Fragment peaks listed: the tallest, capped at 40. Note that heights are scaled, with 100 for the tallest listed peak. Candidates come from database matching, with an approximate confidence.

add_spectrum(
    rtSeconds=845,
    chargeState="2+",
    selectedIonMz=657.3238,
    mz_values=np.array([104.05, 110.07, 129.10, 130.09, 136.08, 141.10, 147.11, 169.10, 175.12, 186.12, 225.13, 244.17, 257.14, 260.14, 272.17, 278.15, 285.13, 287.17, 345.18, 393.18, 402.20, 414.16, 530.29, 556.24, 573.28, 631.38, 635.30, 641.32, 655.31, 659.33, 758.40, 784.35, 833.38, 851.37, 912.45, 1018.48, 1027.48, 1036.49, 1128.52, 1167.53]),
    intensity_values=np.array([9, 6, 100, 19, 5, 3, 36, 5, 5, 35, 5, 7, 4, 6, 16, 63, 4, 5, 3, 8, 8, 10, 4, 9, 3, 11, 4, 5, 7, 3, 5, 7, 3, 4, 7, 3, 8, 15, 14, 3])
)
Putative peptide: GKTDKEVYDMK (99%)
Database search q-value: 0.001
Fragment matches:
m/z 147.11: y1
m/z 278.15: y2
m/z 393.18: y3
m/z 556.24: y4
m/z 655.31: y5
m/z 784.35: y6
m/z 912.45: y7
m/z 1027.48: y8
m/z 1128.52: y9
m/z 186.12: b2
m/z 287.17: b3
m/z 402.20: b4
m/z 530.29: b5
m/z 659.33: b6
m/z 758.40: b7
m/z 1036.49: b9
m/z 1167.53: b10
m/z 129.10: y1-18
m/z 130.09: y1-17
m/z 260.14: y2-18
m/z 169.10: b2-17
m/z 257.14: b5-17^2+
m/z 641.32: b6-18
m/z 1018.48: b9-18
m/z 345.18: internal KTD
m/z 104.05: imm. M
m/z 136.08: imm. Y

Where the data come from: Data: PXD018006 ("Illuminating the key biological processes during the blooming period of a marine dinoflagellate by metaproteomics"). The sample analysed here came from Prorocentrum donghaiense. Experimental condition: material: cells (field phytoplankton); setting: coastal sea, dinoflagellate bloom area; extract: tryptic peptides, high-pH reversed-phase fraction. Digestion protease: trypsin. The measurements used Q Exactive HF as the mass spectrometer and HCD for fragmentation.